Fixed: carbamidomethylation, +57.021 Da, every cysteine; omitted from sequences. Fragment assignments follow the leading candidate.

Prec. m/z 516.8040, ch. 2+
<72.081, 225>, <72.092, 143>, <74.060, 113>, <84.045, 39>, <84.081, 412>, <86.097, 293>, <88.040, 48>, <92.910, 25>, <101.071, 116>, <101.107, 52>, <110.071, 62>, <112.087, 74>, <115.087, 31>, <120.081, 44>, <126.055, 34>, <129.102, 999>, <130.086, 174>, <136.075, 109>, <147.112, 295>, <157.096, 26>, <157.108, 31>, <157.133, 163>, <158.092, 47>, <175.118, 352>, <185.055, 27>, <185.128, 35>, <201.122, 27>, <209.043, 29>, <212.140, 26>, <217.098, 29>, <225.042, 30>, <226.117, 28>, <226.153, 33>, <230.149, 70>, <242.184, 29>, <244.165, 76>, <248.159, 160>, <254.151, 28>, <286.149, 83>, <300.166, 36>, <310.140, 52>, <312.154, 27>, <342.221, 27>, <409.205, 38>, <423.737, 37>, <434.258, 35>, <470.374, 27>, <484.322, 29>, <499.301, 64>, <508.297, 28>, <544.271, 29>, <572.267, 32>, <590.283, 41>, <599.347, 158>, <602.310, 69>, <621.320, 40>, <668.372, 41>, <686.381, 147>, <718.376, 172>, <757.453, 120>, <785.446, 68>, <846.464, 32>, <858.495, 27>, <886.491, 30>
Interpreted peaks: [(147.112, "y1+ +K"), (248.159, "y2+ +T"), (434.258, "y4+ +SV"), (484.322, "b4+"), (599.347, "b5+ +D"), (686.381, "b6+ +S"), (785.446, "b7+ +V"), (886.491, "b8+ +T"), (129.102, "y1-H2O+"), (130.086, "y1-NH3+"), (230.149, "y2-H2O+"), (858.495, "y8-H2O+"), (668.372, "b6-H2O+"), (757.453, "a7+"), (72.081, "Imm-V"), (74.060, "Imm-T"), (84.081, "Imm-K-NH3"), (86.097, "Imm-L/I"), (88.040, "Imm-D"), (101.107, "Imm-K"), (112.087, "Imm-R-NH3")]
Possible identities:
- RLTLDSVTK, probability 99%
Formula: C44H81N13O15
Calculated monoisotopic mass: 1031.5975 Da
Error: -3.9 ppm
Bonds covered: 5 of 8
Organism: Nitrospira moscoviensis
Precursor neutral mass: 1031.593 Da
Order not fixed by the main ion series: R1-L4

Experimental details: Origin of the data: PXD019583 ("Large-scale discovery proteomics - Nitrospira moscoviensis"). Species sampled: Nitrospira moscoviensis. Sample details: run type: fraction series; strain: M-1; genome: NZ_CP011801.1; material: cells; medium: NOB mineral salts medium with nitrite; setting: membrane bioreactor, steady state; extract: soluble protein fraction, high pH reversed-phase fractionated; fraction: high pH fraction 3. Digest: trypsin. Tandem mass spectra were obtained on Q Exactive.